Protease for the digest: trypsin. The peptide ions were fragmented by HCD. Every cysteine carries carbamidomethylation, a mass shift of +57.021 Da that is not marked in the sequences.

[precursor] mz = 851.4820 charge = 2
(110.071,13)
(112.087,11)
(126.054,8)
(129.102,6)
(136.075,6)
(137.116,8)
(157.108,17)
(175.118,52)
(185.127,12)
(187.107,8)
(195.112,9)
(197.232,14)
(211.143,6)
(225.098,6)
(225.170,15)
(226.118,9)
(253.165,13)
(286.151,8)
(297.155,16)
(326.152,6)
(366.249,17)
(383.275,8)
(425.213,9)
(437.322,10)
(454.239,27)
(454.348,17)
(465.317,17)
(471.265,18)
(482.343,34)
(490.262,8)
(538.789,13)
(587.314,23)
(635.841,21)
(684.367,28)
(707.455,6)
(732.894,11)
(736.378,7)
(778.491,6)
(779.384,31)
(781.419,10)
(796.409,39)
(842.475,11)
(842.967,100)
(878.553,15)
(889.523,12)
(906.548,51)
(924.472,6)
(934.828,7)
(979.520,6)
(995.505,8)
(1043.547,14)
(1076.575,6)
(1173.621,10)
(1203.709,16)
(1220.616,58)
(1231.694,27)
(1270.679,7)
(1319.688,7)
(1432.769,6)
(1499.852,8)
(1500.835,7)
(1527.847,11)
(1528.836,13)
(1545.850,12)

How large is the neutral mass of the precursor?
It is 1700.949 Da, since (m/z − 1.00728) × 2 gives that value.

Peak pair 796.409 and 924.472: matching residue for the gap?
For a gap of 128.063, the match is glutamine (Q), with residue mass 128.059.

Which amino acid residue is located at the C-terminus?
Arginine, written R.

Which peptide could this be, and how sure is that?
RLLVPQAQPPMPAQR (confidence 99%)

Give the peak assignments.
y1 at 175.12, y4 at 471.27, y7 at 796.41, y8 at 924.47, y9 at 995.51, y11 at 1220.62, y12 at 1319.69, y13 at 1432.77, y14 at 1545.85, b3 at 383.28, b4 at 482.34, b6 at 707.46, b7 at 778.49, b8 at 906.55, b11 at 1231.69, b14 at 1527.85, y1-H2O at 157.11, y2-NH3 at 286.15, y4-NH3 at 454.24, y7-NH3 at 779.38, y14-NH3 at 1528.84, b2-NH3 at 253.17, b3-NH3 at 366.25, b4-NH3 at 465.32, b8-NH3 at 889.52, a4 at 454.35, a8 at 878.55, a14 at 1499.85, p-H2O++ at 842.48, p-NH3++ at 842.97, internal PP at 195.11, internal PQ at 226.12, internal PQA at 297.16, internal PPM at 326.15, internal PQAQ at 425.21, R-NH3 immonium at 112.09

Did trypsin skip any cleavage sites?
Cleavage was missed after R1, for a total of 1.